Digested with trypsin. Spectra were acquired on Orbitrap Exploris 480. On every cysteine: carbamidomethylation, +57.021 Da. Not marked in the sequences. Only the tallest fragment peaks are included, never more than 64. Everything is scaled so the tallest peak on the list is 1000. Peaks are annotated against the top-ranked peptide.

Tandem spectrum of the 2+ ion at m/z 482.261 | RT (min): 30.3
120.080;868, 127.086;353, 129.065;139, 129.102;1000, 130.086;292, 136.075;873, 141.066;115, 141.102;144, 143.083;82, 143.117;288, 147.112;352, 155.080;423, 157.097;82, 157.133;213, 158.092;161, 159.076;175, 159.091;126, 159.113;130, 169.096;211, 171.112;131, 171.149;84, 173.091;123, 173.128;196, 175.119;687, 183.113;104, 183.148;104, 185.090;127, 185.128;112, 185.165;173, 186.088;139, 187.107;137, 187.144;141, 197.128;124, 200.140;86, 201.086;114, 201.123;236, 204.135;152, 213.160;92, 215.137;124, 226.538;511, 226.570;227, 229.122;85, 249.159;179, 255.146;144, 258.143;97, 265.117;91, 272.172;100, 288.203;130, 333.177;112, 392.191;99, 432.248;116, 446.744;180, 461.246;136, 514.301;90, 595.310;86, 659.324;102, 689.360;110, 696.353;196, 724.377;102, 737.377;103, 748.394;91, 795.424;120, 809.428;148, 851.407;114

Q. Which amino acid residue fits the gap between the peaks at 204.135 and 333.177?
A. It works out to 129.042, which fits glutamate (E) (residue mass 129.043).

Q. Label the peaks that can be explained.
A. 127.086 a2, 129.102 y1-H2O, 130.086 y1-NH3, 136.075 imm Y, 147.112 y1, 155.080 b2, 187.107 y2-NH3, 204.135 y2, 333.177 y3, 432.248 y4, 595.310 y5, 696.353 y6, 809.428 y7

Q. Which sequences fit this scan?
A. GPITYVEGK
Match probability: 0.99

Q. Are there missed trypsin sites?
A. Count: 0.

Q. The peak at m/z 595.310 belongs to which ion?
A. m/z 595.310, ion y5, the last 5 residues (YVEGK), charge 1+.

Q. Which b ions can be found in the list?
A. b2.